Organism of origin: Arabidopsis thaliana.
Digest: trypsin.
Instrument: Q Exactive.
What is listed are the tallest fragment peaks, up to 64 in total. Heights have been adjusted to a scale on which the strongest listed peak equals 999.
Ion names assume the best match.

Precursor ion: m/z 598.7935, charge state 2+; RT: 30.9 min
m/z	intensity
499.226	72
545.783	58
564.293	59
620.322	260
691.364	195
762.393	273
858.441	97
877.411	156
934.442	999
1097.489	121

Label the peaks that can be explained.
620.322 y6, 691.364 y7, 762.393 y8, 877.411 y9, 934.442 y10, 1097.489 y11

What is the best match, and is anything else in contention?
VYGDAAGSMLGR
Confidence: 0.99

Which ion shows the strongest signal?
The peak at m/z 934.442 is the ion y10, which here means the last 10 residues (GDAAGSMLGR), charge 1+.